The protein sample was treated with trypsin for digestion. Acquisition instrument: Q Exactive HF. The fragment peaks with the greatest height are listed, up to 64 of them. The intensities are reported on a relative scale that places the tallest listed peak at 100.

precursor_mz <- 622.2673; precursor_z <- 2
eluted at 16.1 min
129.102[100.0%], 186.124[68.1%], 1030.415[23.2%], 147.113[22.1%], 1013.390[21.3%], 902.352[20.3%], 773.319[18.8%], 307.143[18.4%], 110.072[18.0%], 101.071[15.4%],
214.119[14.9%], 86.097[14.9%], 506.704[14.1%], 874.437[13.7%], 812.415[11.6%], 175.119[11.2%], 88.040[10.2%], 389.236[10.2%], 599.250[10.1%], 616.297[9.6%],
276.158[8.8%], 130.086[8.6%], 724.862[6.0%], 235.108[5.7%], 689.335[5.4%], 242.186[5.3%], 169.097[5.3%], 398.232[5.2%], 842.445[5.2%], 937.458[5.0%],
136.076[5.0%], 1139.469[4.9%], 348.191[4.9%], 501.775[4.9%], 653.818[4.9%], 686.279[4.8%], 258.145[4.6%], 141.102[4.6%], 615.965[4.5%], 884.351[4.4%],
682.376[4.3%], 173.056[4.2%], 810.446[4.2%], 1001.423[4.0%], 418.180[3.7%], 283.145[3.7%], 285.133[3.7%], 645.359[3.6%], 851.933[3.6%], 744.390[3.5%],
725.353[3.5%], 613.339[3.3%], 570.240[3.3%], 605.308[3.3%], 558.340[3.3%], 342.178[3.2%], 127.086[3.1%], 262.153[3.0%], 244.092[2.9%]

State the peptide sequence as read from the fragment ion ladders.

The neutral mass is 1242.520 Da for the 2+ precursor at m/z 622.2673.

y series, read from the C-terminus, starting from water plus a proton (19.018):
y1 147.113: +128.095 = K
y2 307.143: +160.030 = C(+57.02)
y4 599.250: +292.107 = a gap that could be E + Y
y5 686.279: +87.029 = S
y6 773.319: +87.040 = S
y7 902.352: +129.033 = E
y8 1030.415: +128.063 = Q
Delta mass, final y ion to intact peptide (MH+): 213.11 = a gap that could be G + R, or N + V

The b-ion series, read from the N-terminus, with a start of 1.007 (one proton):
b2 214.119: +213.112 = a gap that could be G + R, or N + V
b3 342.178: +128.059 = Q

Reading, N- to C-terminus: {213.112}QESS{292.107}C(cam)K (unresolved stretches are given as masses).

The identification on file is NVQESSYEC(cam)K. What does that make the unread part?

213.112 = NV (calculated 213.111)
292.107 = YE (calculated 292.106)
Total: 1242.519 Da calculated, 1242.520 Da from the precursor.

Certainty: very strong, 99%
Ion assignments: Imm-Q (101.07), y1-18 (129.10), y1-17 (130.09), Imm-Y (136.08), y1 (147.11), a2 (186.12), b2 (214.12), y2 (307.14), b3 (342.18), y3-18 (418.18), y8-18^2+ (506.70), y4 (599.25), y5 (686.28), y6 (773.32), y7-18 (884.35), y7 (902.35), y8-17 (1013.39), y8 (1030.42)